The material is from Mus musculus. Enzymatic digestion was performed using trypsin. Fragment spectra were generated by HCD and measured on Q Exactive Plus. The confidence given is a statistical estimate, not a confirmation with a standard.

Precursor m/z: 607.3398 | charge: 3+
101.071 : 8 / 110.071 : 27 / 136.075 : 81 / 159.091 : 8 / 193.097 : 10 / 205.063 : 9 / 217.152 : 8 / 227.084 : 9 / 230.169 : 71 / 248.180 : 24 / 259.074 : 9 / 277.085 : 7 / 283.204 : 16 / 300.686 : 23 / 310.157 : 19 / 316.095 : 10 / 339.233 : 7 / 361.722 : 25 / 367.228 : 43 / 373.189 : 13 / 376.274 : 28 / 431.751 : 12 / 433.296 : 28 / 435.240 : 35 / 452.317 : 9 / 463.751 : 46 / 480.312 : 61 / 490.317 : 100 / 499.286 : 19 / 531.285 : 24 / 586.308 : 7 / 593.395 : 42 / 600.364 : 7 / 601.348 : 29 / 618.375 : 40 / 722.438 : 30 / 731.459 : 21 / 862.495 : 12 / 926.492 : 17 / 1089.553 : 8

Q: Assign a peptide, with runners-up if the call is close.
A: (+229.16)-HLIEM(+15.99)GYLQGGK(+229.16) (near certain, 99%)

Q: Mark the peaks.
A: 101.071 = imm. Q; 110.071 = imm. H; 136.075 = imm. Y; 205.063 = int M(+15.99)G; 217.152 = y2++; 230.169 = whole tag; 259.074 = int EM(+15.99)-H2O; 277.085 = int EM(+15.99); 339.233 = a1+; 361.722 = b4++; 367.228 = b1+; 376.274 = y1+; 433.296 = y2+; 435.240 = b5++; 452.317 = a2+; 463.751 = b6++; 480.312 = b2+; 490.317 = y3+; 593.395 = b3+; 600.364 = y4-H2O+; 618.375 = y4+; 722.438 = b4+; 731.459 = y5+; 862.495 = b6-CH4SO+; 926.492 = b6+; 1089.553 = b7+

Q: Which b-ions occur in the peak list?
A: b1, b2, b3, b4, b5, b6 and b7.

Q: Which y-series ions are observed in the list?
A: y1, y2, y3, y4 and y5.